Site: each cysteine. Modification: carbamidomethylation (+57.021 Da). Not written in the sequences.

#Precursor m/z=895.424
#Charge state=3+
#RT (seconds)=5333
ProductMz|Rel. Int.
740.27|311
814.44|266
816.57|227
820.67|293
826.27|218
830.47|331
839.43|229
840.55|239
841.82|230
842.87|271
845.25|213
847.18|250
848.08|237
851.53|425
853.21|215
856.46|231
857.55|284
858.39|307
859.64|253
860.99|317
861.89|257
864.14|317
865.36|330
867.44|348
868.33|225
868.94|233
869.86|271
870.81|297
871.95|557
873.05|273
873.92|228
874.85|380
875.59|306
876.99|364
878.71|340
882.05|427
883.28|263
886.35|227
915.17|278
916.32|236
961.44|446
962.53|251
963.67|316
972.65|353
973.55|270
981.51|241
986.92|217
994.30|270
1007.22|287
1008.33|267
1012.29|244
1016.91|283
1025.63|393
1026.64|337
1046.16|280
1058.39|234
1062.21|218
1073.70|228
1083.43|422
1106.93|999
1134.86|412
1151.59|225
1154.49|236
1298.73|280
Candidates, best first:
  SWSHYTVPAGMTVIQ[+0.9840]WVSDFSER (very weak)
  SWSHYTVPAGMTVIQWVSDFSER at M+1 (very weak)
Measured neutral mass: 2683.250 Da
Annotated peaks (first sequence): 740.27 -> y6 | 839.43 -> y7 | 1025.63 -> y8 | 1154.49 -> y9 | 864.14 -> y15(2+) | 830.47 -> b15(2+)

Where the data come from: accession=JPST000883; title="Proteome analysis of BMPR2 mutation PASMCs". The analysed material came from Mus musculus. Conditions of this sample: material: pulmonary artery smooth muscle cells; treatment: hypoxia. The proteins underwent trypsin digestion. Instrument for these spectra: Orbitrap Fusion ETD. Expect fragment mass errors of up to 0.5 m/z.